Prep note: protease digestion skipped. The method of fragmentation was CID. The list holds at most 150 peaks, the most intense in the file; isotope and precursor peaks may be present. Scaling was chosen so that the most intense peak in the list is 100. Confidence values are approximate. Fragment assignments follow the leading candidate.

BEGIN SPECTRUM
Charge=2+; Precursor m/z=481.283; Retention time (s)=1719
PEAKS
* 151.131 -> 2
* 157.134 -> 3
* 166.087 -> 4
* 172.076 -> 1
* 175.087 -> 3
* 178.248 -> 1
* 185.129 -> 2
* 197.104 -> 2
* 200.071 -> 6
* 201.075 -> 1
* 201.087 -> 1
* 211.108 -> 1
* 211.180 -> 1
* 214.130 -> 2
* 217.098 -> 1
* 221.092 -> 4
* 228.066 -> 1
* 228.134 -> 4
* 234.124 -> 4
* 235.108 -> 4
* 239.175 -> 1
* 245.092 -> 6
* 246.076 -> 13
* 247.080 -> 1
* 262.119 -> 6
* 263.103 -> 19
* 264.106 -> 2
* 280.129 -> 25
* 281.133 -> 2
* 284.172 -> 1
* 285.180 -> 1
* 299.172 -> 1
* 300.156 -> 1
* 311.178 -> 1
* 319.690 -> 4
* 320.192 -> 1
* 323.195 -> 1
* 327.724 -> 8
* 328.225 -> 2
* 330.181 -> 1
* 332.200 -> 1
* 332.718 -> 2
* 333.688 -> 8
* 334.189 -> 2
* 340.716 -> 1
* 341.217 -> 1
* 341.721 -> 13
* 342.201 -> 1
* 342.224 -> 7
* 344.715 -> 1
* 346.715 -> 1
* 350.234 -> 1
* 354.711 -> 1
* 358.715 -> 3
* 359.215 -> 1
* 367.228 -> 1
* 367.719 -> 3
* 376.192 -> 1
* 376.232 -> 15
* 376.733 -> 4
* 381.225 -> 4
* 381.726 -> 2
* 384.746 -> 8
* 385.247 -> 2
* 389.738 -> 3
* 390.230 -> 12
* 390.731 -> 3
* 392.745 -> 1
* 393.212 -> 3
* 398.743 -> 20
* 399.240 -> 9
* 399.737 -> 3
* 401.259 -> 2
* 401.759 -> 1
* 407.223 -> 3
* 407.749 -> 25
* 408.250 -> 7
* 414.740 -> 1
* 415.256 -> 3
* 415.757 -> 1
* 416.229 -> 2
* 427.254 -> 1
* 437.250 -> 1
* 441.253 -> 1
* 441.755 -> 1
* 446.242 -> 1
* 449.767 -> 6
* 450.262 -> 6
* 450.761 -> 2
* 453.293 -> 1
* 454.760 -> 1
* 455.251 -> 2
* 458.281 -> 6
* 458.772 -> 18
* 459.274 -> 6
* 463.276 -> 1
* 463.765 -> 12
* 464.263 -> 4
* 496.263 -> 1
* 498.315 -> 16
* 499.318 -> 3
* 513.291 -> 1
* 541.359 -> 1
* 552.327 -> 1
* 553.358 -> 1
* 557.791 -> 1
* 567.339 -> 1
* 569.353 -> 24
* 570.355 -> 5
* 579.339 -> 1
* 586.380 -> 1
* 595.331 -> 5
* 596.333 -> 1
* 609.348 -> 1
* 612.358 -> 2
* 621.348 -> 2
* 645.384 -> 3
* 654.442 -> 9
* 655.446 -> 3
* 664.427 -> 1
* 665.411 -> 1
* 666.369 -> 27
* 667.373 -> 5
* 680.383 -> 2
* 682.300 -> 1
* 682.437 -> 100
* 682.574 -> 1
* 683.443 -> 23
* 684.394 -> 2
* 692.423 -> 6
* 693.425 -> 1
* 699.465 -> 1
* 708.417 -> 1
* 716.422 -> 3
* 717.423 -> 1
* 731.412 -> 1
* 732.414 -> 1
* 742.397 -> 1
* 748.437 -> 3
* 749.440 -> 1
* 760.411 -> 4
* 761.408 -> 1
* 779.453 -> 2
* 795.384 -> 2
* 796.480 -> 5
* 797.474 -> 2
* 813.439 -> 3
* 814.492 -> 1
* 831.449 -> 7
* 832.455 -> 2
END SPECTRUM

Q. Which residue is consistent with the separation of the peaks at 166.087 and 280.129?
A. That is a gap of 114.042, so it matches asparagine (N) (residue mass 114.043).

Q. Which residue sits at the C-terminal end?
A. Residue: phenylalanine (F).

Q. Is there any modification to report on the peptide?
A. No reportable modification.

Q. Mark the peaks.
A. 682.44 is b7, 280.13 is y2, 569.35 is b6, 683.44 is b7 iso1, 398.74 is b8 2+, 263.10 is y2-NH3, 498.32 is b5, 341.72 is b7 2+, 390.23 is b8-NH3 2+, 654.44 is a7, 342.22 is RKG internal, 262.12 is y2-H2O, 570.36 is b6 iso1, 796.48 is b8, 228.13 is IN internal, 166.09 is y1, 389.74 is b8-H2O 2+, 157.13 is AI-CO internal, 748.44 is y7, 499.32 is b5 iso1, 390.73 is b8-NH3 2+ iso1, 393.21 is y3, 655.45 is a7 iso1, 779.45 is b8-NH3, 197.10 is b2-NH3, 214.13 is b2, 185.13 is AI internal, 264.11 is y2-NH3 iso1, 281.13 is y2 iso1, 332.72 is b7-H2O 2+, 299.17 is AIN internal, 376.19 is y3-NH3, 541.36 is a6, 341.22 is GVAI internal, 731.41 is y7-NH3, 749.44 is y7 iso1, 665.41 is b7-NH3, 285.18 is b6 2+, 446.24 is y4-H2O, 732.41 is y7-NH3 iso1, 664.43 is b7-H2O, 552.33 is b6-NH3

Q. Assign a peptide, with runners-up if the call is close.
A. GRKGVAINF
ID confidence: 0.99

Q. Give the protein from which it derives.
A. Eukaryotic initiation factor 4A-II (EIF4A2, Q14240), residues 368 to 376; number of other genes with the same peptide: 1.